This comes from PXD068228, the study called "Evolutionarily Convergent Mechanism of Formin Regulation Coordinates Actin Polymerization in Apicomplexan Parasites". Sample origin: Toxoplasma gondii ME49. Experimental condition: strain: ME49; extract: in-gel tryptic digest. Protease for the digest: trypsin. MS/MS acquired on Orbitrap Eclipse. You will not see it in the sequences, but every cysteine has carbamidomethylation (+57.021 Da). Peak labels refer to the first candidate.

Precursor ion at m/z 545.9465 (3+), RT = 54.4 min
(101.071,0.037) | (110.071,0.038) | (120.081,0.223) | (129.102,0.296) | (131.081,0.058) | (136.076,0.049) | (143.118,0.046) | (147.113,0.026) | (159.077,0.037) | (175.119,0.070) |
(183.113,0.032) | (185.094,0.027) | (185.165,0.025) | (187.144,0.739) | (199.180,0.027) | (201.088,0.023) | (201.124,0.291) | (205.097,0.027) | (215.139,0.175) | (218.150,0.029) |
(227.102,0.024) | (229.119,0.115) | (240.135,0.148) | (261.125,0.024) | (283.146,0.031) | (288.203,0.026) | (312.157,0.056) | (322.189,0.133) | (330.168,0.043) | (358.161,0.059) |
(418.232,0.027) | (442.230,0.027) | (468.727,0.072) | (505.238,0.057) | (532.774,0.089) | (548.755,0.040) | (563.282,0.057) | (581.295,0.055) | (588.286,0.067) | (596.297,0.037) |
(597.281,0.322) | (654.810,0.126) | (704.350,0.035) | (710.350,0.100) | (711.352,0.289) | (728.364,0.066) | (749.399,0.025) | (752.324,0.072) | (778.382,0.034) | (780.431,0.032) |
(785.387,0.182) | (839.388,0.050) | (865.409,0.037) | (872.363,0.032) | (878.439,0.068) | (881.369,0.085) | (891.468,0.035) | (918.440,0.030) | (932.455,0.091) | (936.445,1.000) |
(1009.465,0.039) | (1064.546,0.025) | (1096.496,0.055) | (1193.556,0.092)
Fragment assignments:
y1 +R 175.119
y5 563.282
y6 +F 710.350
y7 +E 839.388
y8 +P 936.445
y8 2+ 468.727
y9 +K 1064.546
y9 2+ 532.774
y11 2+ +DE 654.810
y12 2+ +L 711.352
b2 +TL 215.139
y8-H2O 918.440
y10-H2O 2+ 588.286
a2 187.144
AE internal 201.088
PE internal 227.102
LDE internal 358.161
immonium F 120.081
Best hit: TLLDEKPEFSTAER 0.99
Modifications: none
Bonds covered: 8 of 13
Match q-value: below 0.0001
Species: Toxoplasma gondii
Precursor neutral mass: 1634.818 Da
Order not shown by the fragments: T1-L2, D4-E5, S10-E13
Another precursor seems to contribute: DITLPSKEGEEDFR/3 at m/z 545.93, with b2 229.119, y2 322.189, b3 330.168, y6 752.324, y7 881.369, y8 1009.465, y9 1096.496, y10 1193.556